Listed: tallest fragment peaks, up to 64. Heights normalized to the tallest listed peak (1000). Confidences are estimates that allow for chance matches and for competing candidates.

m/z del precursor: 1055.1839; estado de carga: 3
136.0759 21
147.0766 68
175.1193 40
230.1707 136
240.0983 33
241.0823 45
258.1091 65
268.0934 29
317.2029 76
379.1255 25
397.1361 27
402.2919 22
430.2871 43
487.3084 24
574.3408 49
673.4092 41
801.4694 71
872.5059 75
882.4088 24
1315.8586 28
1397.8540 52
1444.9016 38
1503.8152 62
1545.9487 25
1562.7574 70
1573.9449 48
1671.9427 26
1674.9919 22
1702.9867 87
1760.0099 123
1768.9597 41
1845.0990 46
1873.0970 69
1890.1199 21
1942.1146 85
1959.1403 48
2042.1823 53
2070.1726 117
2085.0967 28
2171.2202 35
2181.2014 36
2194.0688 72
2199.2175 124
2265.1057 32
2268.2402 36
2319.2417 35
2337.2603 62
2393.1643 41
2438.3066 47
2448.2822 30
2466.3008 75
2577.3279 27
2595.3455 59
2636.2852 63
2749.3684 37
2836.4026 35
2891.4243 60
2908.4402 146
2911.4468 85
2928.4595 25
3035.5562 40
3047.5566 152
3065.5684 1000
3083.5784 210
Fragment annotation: 136.0759 [imm(Y)], 175.1193 [y(1)], 230.1707 [whole tag], 317.2029 [b(1)], 402.2919 [a(2)], 430.2871 [b(2)], 487.3084 [b(3)], 574.3408 [b(4)], 673.4092 [b(5)], 801.4694 [b(6)], 872.5059 [b(7)], 882.4088 [y(10)], 1503.8152 [b(13)], 1562.7574 [y(18)-98], 1768.9597 [b(16)-98], 2085.0967 [b(20)-98], 2194.0688 [y(24)-98], 2265.1057 [b(21)-17], 2393.1643 [y(26)-98], 2636.2852 [y(29)-98], 2749.3684 [y(30)-98]
Peptide: [+229.1629]-SLGSVQAPSYGARPVS[+79.9663]SAASVYAGAGGSGSR - 40%; alternatively [+229.1629]-SLGSVQAPSYGARPVSSAAS[+79.9663]VYAGAGGSGSR - 35%; alternatively [+229.1629]-SLGSVQAPSYGARPVSS[+79.9663]AASVYAGAGGSGSR - 15%
Too few site-determining ions to place the modification firmly.
Protein match: Keratin, type I cytoskeletal 18 (KRT18, P05783); Taxon: Homo sapiens

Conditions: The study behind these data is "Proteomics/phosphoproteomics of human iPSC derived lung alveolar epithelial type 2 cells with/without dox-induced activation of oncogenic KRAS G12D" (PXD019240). organism=Homo sapiens. Sample conditions: strain: iPSC line with NKX2-1 GFP and SFTPC tdTomato reporters; material: iPSC-derived alveolar epithelial type 2 cells; genotype: doxycycline-inducible KRAS G12D in AAVS1; extract: phosphopeptide enrichment; tmt mix: doxycycline vs vehicle. enzyme=trypsin. Measured on Q Exactive HF-X. Fragment peaks have been charge-reduced to 1+ wherever their charge could be determined.